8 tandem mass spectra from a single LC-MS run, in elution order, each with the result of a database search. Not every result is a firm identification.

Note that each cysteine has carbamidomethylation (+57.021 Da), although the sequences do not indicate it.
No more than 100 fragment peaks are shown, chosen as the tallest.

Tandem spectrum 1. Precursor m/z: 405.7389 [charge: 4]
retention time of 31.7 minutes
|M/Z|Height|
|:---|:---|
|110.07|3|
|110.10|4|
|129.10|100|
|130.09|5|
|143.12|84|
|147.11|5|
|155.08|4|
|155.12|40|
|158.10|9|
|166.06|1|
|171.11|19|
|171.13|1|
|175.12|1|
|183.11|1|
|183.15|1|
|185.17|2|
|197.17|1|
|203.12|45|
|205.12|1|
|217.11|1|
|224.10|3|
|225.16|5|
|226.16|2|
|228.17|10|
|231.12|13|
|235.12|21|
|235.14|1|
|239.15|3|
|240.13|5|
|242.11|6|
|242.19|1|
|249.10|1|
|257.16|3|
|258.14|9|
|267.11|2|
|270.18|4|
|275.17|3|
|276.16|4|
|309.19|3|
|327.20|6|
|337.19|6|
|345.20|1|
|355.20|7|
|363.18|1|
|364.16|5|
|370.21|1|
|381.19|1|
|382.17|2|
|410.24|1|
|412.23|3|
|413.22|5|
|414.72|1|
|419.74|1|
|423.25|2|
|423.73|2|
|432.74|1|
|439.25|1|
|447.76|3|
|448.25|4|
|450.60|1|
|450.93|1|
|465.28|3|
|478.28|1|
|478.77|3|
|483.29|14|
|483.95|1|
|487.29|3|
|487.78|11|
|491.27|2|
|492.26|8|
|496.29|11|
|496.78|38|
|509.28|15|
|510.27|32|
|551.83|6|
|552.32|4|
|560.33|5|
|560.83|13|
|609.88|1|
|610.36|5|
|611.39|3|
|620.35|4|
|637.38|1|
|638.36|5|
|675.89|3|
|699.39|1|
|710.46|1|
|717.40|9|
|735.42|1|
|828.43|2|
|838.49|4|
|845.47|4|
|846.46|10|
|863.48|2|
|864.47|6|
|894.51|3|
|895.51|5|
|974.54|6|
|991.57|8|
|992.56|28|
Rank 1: GLVMVKPGSIKPHQ[+0.9840]K
Chance of being right: 99%
Also possible: none
Modifications: deamidation on Q14
Bonds covered: 12 of 14
Source protein: Elongation factor Tu, mitochondrial (TUFM, P49411)
Protein positions: 340-354
Protein's organism: Homo sapiens
Precursor neutral mass: 1618.926 Da
What each peak is:
imm(H): 110.07
y1-H2O: 129.10
y1-NH3: 130.09
a2: 143.12
y1: 147.11
b2: 171.11
internal PGS-H2O: 224.10
internal PGS: 242.11
a3: 242.19
y2-H2O: 258.14
b3: 270.18
y2: 276.16
internal PGSI: 355.20
internal PHQ[+0.9840]: 364.16
internal KPGS: 370.21
y3: 413.22
y7(2+): 419.74
y8-H2O(2+): 439.25
y8(2+): 448.25
y12(3+): 450.93
internal PGSIK: 483.29
y13(3+): 483.95
y9-H2O(2+): 487.78
y4-H2O: 492.26
y9(2+): 496.78
y4: 510.27
y10-H2O(2+): 551.83
y10-NH3(2+): 552.32
y10(2+): 560.83
y11(2+): 610.36
y5: 638.36
y12(2+): 675.89
y7: 838.49
y8: 895.51
y9-H2O: 974.54
y9: 992.56

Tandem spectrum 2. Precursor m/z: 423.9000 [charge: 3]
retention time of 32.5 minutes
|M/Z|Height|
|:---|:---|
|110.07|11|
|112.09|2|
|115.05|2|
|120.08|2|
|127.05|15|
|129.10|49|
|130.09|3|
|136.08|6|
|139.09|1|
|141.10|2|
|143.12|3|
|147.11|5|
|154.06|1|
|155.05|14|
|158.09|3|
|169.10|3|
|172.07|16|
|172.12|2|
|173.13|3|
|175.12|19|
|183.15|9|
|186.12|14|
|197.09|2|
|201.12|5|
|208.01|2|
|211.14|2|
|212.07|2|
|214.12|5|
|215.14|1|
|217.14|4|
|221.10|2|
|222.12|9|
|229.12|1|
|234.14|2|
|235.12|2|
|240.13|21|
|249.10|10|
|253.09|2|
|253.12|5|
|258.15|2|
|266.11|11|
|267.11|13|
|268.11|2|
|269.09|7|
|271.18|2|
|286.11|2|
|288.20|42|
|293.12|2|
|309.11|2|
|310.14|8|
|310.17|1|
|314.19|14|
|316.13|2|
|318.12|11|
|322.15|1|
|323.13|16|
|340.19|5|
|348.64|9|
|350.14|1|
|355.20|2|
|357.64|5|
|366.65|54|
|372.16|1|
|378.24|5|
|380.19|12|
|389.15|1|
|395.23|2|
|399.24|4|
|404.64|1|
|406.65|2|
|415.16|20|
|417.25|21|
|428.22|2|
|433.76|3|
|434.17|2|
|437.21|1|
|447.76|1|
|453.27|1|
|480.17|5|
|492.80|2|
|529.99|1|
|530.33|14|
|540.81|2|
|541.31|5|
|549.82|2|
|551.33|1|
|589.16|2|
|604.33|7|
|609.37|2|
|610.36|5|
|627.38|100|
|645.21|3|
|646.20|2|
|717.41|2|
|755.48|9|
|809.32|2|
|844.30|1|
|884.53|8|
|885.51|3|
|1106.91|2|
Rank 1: GNNVEKPLELR at M+1
Chance of being right: 70%
Also possible: GNN[+0.9840]VEKPLELR (20%)
Source protein: Desmoglein-2 (DSG2, Q14126)
Protein positions: 136-146
Protein's organism: Homo sapiens
Precursor neutral mass: 1268.678 Da (M+1 peak)
What each peak is, taking the likeliest candidate:
imm(R-NH3): 112.09
b2-H2O: 154.06
b2-NH3: 155.05
y1-NH3: 158.09
b2: 172.07
y1: 175.12
internal PL-CO: 183.15
internal NV-CO: 186.12
internal VE-CO: 201.12
internal PL: 211.14
internal NV: 214.12
internal VE: 229.12
internal EK-H2O: 240.13
internal EK: 258.15
b3-H2O: 268.11
b3-NH3: 269.09
y2-NH3: 271.18
b3: 286.11
y2: 288.20
y5(2+): 314.19
internal PLE: 340.19
internal EKP: 355.20
y6(2+): 378.24
y3-H2O: 399.24
y3: 417.25
y7-H2O(2+): 433.76
internal PLEL: 453.27
y4: 530.33
y9-NH3(2+): 540.81
y9-NH3(2+) M+1: 541.31
y5-H2O: 609.37
y5: 627.38
y6: 755.48
y7: 884.53

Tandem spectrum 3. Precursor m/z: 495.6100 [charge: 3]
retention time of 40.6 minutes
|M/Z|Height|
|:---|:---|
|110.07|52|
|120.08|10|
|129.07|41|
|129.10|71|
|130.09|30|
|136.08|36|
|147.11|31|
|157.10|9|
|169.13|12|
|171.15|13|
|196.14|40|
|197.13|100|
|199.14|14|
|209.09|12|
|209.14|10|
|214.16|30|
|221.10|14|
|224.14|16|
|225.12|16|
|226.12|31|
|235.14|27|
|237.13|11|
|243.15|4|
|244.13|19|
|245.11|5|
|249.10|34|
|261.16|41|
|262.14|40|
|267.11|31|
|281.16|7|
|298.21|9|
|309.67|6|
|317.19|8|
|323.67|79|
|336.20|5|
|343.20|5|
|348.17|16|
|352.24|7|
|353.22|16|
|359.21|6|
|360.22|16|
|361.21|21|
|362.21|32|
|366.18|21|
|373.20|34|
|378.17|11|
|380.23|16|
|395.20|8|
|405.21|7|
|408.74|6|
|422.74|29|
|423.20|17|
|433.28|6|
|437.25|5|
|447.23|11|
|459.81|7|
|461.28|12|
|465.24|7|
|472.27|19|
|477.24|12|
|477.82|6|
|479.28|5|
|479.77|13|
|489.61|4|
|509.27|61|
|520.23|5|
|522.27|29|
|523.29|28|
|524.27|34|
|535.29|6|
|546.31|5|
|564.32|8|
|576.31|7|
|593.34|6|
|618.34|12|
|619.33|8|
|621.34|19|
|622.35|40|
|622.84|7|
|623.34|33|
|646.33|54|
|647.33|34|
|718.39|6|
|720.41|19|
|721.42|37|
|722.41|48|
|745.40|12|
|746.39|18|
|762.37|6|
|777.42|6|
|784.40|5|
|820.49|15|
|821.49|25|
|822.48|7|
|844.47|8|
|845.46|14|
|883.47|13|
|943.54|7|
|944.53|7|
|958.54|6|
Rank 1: QIGVEHVVVYVN[+0.9840]K
Chance of being right: 98%
Also possible: none
Modifications: deamidation on N12
Bonds covered: 9 of 12
Source protein: Elongation factor Tu, mitochondrial (TUFM, P49411)
Protein positions: 173-185
Protein's organism: Homo sapiens
Precursor neutral mass: 1483.808 Da
What each peak is:
imm(H): 110.07
y1-H2O: 129.10
y1-NH3: 130.09
imm(Y): 136.08
y1: 147.11
internal GV: 157.10
internal VV-CO: 171.15
internal VV: 199.14
internal HV-CO: 209.14
a2: 214.16
b2-H2O: 224.14
b2-NH3: 225.12
internal HV: 237.13
y2-H2O: 244.13
y2-NH3: 245.11
internal EH-H2O: 249.10
y2: 262.14
internal EH: 267.11
b3-H2O: 281.16
internal VVV: 298.21
b6-H2O(2+): 323.67
internal HVV: 336.20
y3-H2O: 343.20
internal VEH-H2O: 348.17
y3: 361.21
internal VVY: 362.21
internal VEH: 366.18
b7-H2O(2+): 373.20
internal YVN[+0.9840]: 378.17
b4-H2O: 380.23
b8-H2O(2+): 422.74
internal GVEH: 423.20
internal VVVY: 461.28
b9-H2O(2+): 472.27
y8(2+): 479.77
p-H2O(3+): 489.61
b5-H2O: 509.27
y4: 524.27
y9-H2O(2+): 535.29
y11(2+): 622.35
y5: 623.34
b6-H2O: 646.33
b6-NH3: 647.33
y6: 722.41
b7-H2O: 745.40
b7-NH3: 746.39
y7: 821.49
b8-H2O: 844.47
b8-NH3: 845.46
b9-H2O: 943.54
b9-NH3: 944.53
y8: 958.54

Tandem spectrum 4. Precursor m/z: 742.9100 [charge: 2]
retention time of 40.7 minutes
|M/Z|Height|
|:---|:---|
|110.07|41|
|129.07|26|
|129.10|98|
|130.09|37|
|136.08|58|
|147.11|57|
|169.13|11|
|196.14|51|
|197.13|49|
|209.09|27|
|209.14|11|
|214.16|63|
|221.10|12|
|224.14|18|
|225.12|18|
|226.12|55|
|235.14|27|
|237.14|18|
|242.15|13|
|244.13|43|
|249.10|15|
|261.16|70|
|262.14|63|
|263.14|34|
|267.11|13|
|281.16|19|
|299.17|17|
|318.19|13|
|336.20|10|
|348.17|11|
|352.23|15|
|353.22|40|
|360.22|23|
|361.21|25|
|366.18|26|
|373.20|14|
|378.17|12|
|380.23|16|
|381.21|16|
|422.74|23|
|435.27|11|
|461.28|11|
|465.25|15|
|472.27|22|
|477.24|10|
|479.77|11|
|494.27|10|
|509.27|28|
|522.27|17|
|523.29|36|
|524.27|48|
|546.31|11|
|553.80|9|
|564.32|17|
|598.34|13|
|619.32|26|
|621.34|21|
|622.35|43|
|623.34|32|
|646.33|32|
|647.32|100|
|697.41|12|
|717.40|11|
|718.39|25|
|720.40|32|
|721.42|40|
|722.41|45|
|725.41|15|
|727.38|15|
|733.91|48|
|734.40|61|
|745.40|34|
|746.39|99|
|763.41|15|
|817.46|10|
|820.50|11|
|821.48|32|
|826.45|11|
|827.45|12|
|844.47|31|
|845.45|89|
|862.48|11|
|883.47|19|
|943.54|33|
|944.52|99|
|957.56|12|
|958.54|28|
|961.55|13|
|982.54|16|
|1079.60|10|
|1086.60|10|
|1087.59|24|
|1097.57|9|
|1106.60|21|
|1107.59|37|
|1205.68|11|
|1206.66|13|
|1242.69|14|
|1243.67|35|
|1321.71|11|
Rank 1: QIGVEHVVVYVN[+0.9840]K
Chance of being right: 99%
Also possible: none
Modifications: deamidation on N12
Bonds covered: 11 of 12
Source protein: Elongation factor Tu, mitochondrial (TUFM, P49411)
Protein positions: 173-185
Protein's organism: Homo sapiens
Precursor neutral mass: 1483.805 Da
What each peak is:
imm(H): 110.07
y1-H2O: 129.10
y1-NH3: 130.09
imm(Y): 136.08
y1: 147.11
internal HV-CO: 209.14
a2: 214.16
b2-H2O: 224.14
b2-NH3: 225.12
internal VY-CO: 235.14
internal HV: 237.14
b2: 242.15
y2-H2O: 244.13
internal EH-H2O: 249.10
y2: 262.14
internal VY: 263.14
internal EH: 267.11
b3-H2O: 281.16
b3: 299.17
internal HVV: 336.20
internal VEH-H2O: 348.17
y3: 361.21
internal VEH: 366.18
b7-H2O(2+): 373.20
internal YVN[+0.9840]: 378.17
b4-H2O: 380.23
b4-NH3: 381.21
b8-H2O(2+): 422.74
internal HVVV: 435.27
internal VVVY: 461.28
internal VEHV: 465.25
b9-H2O(2+): 472.27
y8(2+): 479.77
b5-H2O: 509.27
y4: 524.27
b10-H2O(2+): 553.80
y11(2+): 622.35
y5: 623.34
b6-H2O: 646.33
b6-NH3: 647.32
y6: 722.41
p-H2O(2+): 733.91
p-NH3(2+): 734.40
b7-H2O: 745.40
b7-NH3: 746.39
b7: 763.41
y7: 821.48
b8-H2O: 844.47
b8-NH3: 845.45
b8: 862.48
b9-H2O: 943.54
b9-NH3: 944.52
y8: 958.54
b9: 961.55
y9: 1087.59
b10-H2O: 1106.60
b10-NH3: 1107.59
b11-H2O: 1205.68
b11-NH3: 1206.66
y11: 1243.67

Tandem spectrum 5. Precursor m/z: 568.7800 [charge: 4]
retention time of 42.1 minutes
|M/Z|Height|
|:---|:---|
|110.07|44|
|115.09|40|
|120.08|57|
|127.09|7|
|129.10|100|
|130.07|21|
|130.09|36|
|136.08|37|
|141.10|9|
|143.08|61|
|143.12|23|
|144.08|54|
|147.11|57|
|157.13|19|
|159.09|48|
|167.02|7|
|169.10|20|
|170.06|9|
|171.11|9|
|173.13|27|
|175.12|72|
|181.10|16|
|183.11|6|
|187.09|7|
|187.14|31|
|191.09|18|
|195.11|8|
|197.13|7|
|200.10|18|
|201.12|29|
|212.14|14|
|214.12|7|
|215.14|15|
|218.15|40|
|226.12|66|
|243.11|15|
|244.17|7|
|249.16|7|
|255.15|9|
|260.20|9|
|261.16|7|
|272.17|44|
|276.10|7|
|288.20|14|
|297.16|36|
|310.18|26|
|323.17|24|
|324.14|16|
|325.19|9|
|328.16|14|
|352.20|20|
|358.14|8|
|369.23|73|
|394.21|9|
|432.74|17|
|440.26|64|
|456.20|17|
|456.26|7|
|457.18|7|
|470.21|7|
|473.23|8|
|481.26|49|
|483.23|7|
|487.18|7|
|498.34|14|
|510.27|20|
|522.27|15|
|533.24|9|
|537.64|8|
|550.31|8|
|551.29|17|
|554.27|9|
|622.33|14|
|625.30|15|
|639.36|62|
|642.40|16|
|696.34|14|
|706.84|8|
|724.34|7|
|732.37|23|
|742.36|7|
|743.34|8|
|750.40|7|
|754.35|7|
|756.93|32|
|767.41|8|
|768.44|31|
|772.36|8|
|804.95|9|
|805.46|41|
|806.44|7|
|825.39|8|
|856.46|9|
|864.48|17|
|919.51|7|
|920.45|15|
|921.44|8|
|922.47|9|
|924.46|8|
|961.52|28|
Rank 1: AAAPQAWAGPMEEPPQAQAPPR at M+1
Chance of being right: 90%
Also possible: none
Modifications: none
Bonds covered: 11 of 21
Source protein: Drebrin (DBN1, Q16643)
Protein positions: 391-412
Protein's organism: Homo sapiens
Precursor neutral mass: 2271.091 Da (M+1 peak)
What each peak is:
a2: 115.09
b2: 143.08
imm(W): 159.09
y1: 175.12
b3: 214.12
internal AGP: 226.12
y2-NH3: 255.15
y2: 272.17
internal APQ: 297.16
internal PPQ: 323.17
internal QAQ: 328.16
y3-NH3: 352.20
internal PME: 358.14
y3: 369.23
internal PPQA: 394.21
y8(2+): 432.74
y4: 440.26
y9(2+): 481.26
internal PQAW: 483.23
internal PMEE: 487.18
b6: 510.27
internal PPQAQ: 522.27
y5-NH3: 551.29
internal PQAWA: 554.27
y6-NH3: 622.33
y6: 639.36
b7: 696.34
y7-NH3: 750.40
y8: 864.48
y9: 961.52

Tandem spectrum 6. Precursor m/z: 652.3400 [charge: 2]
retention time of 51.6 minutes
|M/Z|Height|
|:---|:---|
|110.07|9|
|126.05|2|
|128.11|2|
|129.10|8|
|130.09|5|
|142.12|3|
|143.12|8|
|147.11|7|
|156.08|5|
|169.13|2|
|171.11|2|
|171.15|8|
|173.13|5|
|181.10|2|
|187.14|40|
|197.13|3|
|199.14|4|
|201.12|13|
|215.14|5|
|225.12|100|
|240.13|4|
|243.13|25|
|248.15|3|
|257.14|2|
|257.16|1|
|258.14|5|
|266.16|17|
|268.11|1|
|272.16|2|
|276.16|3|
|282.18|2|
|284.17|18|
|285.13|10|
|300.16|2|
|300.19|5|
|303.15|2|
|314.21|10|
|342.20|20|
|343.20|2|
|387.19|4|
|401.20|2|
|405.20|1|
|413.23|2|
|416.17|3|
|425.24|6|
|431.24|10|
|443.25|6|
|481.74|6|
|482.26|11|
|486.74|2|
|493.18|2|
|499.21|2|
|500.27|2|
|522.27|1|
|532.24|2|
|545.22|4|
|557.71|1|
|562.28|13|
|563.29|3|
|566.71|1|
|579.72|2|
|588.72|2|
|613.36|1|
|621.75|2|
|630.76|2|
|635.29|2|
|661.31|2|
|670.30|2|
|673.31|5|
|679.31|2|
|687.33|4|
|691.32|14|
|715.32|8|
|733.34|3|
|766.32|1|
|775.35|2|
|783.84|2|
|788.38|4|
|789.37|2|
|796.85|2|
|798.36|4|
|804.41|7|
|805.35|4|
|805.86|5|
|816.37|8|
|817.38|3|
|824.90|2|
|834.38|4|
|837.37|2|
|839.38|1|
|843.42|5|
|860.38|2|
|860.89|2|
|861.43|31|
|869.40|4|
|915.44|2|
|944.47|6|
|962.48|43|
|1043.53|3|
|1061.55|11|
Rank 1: [+42.0106]-TVVTGIEMFHK
Chance of being right: 99%
Also possible: none
Modifications: acetylation on the N-terminus
Bonds covered: 9 of 10
Source protein: Elongation factor Tu, mitochondrial (TUFM, P49411)
Protein positions: 304-314
Protein's organism: Homo sapiens
Precursor neutral mass: 1302.665 Da
What each peak is:
imm(H): 110.07
y1-H2O: 129.10
y1-NH3: 130.09
internal GI-CO: 143.12
y1: 147.11
internal GI: 171.11
internal VV-CO: 171.15
internal VT-CO: 173.13
internal VV: 199.14
internal VT: 201.12
a2: 215.14
b2-H2O: 225.12
internal VTG-H2O: 240.13
b2: 243.13
internal FH-CO: 257.14
internal VTG: 258.14
y2-H2O: 266.16
internal TGI: 272.16
internal VVT-H2O: 282.18
y2: 284.17
internal FH: 285.13
internal GIE: 300.16
internal VVT: 300.19
a3: 314.21
b3: 342.20
internal TGIE: 401.20
y3-H2O: 413.23
internal MFH: 416.17
b4-H2O: 425.24
y3: 431.24
b4: 443.25
y8(2+): 481.74
b5-H2O: 482.26
b5: 500.27
y9-H2O(2+): 522.27
internal EMFH: 545.22
y4: 562.28
b6: 613.36
y5-H2O: 673.31
y5: 691.32
y6: 804.41
y7-H2O: 843.42
y7: 861.43
y8-H2O: 944.47
y8: 962.48
y9-H2O: 1043.53
y9: 1061.55

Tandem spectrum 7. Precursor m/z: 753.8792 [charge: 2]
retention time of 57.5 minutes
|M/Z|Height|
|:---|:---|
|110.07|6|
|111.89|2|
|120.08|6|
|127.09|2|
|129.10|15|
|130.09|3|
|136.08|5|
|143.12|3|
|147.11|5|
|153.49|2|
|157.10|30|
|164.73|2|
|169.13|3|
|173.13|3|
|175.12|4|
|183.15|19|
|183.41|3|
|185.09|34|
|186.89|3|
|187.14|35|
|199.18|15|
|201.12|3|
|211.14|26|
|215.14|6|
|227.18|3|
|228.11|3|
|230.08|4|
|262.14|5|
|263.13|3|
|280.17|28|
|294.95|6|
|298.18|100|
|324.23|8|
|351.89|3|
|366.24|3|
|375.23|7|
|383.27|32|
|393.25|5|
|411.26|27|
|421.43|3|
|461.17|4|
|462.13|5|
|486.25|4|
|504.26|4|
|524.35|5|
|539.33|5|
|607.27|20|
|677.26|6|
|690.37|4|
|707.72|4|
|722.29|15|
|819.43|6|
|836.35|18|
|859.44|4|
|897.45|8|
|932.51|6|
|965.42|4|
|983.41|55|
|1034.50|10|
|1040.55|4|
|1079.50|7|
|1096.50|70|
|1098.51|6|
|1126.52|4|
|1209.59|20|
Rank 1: SPLIIFADCDLN[+0.9840]K
Chance of being right: 99%
Also possible: none
Modifications: deamidation on N12
Bonds covered: 8 of 12
Source protein: Cytosolic 10-formyltetrahydrofolate dehydrogenase (ALDH1L1, O75891)
Protein positions: 678-690
Protein's organism: Homo sapiens
Precursor neutral mass: 1505.744 Da
What each peak is:
imm(F): 120.08
y1-H2O: 129.10
y1-NH3: 130.09
y1: 147.11
a2: 157.10
internal PL-CO: 183.15
b2: 185.09
internal LI-CO: 199.18
internal PL: 211.14
internal LI: 227.18
y2: 262.14
b3-H2O: 280.17
b3: 298.18
internal PLI: 324.23
y3: 375.23
a4: 383.27
b4-H2O: 393.25
b4: 411.26
internal ADCD: 462.13
b5: 524.35
y7: 836.35
y8: 983.41
y9: 1096.50
y10: 1209.59

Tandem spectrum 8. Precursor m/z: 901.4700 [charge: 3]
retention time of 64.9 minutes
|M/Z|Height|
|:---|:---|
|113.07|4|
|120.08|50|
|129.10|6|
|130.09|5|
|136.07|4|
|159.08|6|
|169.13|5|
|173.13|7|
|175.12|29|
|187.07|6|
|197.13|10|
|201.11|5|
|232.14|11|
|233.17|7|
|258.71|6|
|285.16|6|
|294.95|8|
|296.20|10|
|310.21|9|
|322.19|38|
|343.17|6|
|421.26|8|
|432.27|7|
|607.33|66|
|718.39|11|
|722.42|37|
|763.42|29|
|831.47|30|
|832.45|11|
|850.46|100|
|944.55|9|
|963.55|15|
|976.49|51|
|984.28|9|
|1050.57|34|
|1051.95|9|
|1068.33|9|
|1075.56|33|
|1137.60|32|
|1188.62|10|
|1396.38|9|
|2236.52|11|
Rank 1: KNAFASVILFGTN[+0.9840]NSSSISGVWVFR
Chance of being right: 55%
Also possible: KNAFASVILFGTNN[+0.9840]SSSISGVWVFR (40%)
Source protein: Elongation factor 1-gamma (EEF1G, P26641)
Protein positions: 354-378
Protein's organism: Homo sapiens
Precursor neutral mass: 2701.388 Da
What each peak is, taking the likeliest candidate:
b2-H2O(2+): 113.07
imm(F): 120.08
internal AS: 159.08
y1: 175.12
y2: 322.19
y3: 421.26
y4: 607.33
b7: 718.39
y6: 763.42
b8: 831.47
y7-H2O: 832.45
y7: 850.46
b9: 944.55
y8: 963.55
y9: 1050.57
y10: 1137.60

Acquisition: The sample under study is from Homo sapiens. Cleavage enzyme: trypsin. Ion dissociation was performed by HCD.